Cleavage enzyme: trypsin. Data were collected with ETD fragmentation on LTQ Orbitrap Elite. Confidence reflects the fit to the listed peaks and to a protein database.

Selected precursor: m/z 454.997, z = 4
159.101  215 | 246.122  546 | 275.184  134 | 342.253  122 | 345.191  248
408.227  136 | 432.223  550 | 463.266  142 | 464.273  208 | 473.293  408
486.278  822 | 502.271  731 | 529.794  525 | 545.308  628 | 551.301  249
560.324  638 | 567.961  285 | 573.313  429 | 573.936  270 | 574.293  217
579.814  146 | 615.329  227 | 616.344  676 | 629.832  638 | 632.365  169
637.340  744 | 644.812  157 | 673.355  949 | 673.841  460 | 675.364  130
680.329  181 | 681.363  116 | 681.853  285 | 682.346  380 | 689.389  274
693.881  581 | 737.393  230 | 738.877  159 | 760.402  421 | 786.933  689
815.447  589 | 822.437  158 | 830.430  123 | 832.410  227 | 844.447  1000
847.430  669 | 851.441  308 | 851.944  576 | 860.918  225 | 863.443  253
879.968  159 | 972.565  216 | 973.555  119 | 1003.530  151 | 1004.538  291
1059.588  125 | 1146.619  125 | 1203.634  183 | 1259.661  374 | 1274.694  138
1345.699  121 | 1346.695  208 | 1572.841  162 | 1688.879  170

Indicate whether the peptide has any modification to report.
No.

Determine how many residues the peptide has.
Its length is 18 residues.

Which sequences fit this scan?
#1 VKPMSAPSRSSGALSVDK - very high, 99%

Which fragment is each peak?
632.365 = y6; 689.389 = y7 +G; 1203.634 = y12; 246.122 = z2 +DK; 345.191 = z3 +V; 432.223 = z4 +S; 545.308 = z5 +L; 616.344 = z6 +A; 760.402 = z8 +SG; 847.430 = z9 +S; 1003.530 = z10 +R; 502.271 = z10++; 629.832 = z13++ +APS; 1345.699 = z14 +S; 851.441 = z17++ +KPM; 567.961 = z17+++; 342.253 = c3 +VKP; 473.293 = c4 +M; 560.324 = c5 +S; 815.447 = c8 +APS; 408.227 = c8++; 486.278 = c9++ +R; 529.794 = c10++ +S; 573.313 = c11++ +S; 637.340 = c13++ +GA; 693.881 = c14++ +L; 737.393 = c15++ +S; 786.933 = c16++ +V; 844.447 = c17++ +D; 1004.538 = z10+H; 1259.661 = z13+H; 1346.695 = z14+H; 851.944 = z17++ isotope

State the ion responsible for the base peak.
The ion c17++ accounts for m/z 844.447: the first 17 residues (VKPMSAPSRSSGALSVD), charge 2+.

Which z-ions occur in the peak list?
z2, z3, z4, z5, z6, z8, z9, z10, z13, z14 and z17.